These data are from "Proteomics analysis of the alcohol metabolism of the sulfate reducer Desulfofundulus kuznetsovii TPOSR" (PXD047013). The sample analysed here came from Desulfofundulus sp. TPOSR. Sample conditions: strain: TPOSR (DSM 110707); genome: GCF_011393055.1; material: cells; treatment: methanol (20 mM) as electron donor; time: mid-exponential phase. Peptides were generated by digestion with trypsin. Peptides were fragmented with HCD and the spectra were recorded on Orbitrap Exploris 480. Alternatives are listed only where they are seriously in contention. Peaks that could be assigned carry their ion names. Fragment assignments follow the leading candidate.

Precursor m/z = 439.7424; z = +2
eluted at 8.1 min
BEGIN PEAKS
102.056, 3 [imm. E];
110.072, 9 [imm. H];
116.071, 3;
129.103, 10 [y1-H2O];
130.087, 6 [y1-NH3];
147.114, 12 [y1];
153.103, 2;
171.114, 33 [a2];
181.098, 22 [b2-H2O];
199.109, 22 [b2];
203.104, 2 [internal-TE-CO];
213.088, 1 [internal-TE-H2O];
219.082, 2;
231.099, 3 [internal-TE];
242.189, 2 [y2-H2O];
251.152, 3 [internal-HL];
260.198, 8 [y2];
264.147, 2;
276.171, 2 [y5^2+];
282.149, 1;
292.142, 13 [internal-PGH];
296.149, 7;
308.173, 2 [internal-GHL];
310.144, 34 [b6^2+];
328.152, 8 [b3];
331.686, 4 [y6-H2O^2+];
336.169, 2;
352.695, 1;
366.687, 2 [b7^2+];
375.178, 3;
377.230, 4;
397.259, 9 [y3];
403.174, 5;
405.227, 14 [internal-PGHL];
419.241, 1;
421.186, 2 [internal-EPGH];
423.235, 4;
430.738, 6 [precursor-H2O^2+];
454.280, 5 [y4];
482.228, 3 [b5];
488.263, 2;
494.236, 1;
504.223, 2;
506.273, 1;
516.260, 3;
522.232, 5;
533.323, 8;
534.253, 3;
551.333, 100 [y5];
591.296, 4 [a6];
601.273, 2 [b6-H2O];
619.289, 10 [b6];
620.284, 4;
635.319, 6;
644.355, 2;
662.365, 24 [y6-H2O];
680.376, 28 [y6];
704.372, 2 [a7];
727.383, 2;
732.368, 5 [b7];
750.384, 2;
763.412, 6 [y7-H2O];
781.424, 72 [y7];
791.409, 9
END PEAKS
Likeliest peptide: PTEPGHLK
Confidence in the match: 99%
Calculated monoisotopic mass: 877.4658 Da; Mass error: +5.1 ppm; Intensity explained: 85%; Bonds covered: 7 of 7; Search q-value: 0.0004; Cleavage: one end was not made by the enzyme; Stretches of unproven order: none